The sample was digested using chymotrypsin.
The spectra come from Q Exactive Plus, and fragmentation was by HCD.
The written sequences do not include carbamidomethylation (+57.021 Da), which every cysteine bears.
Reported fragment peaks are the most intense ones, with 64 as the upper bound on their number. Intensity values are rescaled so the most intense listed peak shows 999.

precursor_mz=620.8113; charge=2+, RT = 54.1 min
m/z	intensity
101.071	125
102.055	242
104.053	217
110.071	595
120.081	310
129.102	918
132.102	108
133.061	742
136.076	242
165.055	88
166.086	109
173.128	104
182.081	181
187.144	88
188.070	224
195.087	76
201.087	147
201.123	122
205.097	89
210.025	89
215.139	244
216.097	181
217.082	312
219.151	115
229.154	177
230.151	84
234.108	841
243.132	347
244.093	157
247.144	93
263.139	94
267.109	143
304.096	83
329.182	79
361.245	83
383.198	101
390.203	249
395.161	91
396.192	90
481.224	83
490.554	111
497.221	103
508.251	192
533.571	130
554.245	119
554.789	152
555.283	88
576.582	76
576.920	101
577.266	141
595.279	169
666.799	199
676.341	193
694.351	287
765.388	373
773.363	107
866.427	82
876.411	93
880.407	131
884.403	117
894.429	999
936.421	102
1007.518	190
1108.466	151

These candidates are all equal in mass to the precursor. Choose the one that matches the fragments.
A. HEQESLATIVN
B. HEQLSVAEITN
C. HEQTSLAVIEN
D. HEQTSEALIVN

B, sequence HEQLSVAEITN.

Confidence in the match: secure
What each peak is:
imm. Q: 101.071
imm. E: 102.055
imm. H: 110.071
y(1): 133.061
int. LS-CO: 173.128
int. IT-CO: 187.144
int. AE: 201.087
int. LS: 201.123
int. IT: 215.139
y(2)-H2O: 216.097
y(2)-NH3: 217.082
y(2): 234.108
int. EI: 243.132
b(2): 267.109
y(3)-H2O: 329.182
b(7)++: 383.198
b(4): 508.251
b(10)++: 554.789
b(5): 595.279
b(6)-H2O: 676.341
b(6): 694.351
b(7): 765.388
b(8): 894.429
b(9): 1007.518